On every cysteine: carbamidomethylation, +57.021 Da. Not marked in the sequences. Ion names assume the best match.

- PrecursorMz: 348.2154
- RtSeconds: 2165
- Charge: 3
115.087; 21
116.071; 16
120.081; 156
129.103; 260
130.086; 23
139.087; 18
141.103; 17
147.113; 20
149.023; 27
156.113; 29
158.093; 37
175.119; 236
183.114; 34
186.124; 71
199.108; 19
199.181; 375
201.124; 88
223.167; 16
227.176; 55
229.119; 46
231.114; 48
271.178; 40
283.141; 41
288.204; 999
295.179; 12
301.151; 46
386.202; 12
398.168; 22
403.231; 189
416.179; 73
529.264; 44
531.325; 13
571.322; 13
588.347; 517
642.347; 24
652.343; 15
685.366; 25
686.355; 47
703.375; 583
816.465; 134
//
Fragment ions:
175.119 y1+
288.204 y2+
403.231 y3+
531.325 y4+
588.347 y5+
703.375 y6+
816.465 y7+
227.176 b2+
158.093 y1-NH3+
271.178 y2-NH3+
386.202 y3-NH3+
571.322 y5-NH3+
685.366 y6-H2O+
686.355 y6-NH3+
199.181 a2+
186.124 int(GK)
201.124 int(LD-CO)
229.119 int(LD)
301.151 int(DGK)
416.179 int(DGKD)
Sequence: ILLDGKDIR (0.99)
Modifications: none
Calculated monoisotopic mass: 1041.6182 Da
Error: +5.9 ppm
Cleavages seen: 7 of 8
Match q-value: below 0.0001
Order not shown by the fragments: none

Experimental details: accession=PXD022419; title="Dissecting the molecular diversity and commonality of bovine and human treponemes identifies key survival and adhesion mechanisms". Protein cleavage by trypsin. Acquisition instrument: Q Exactive.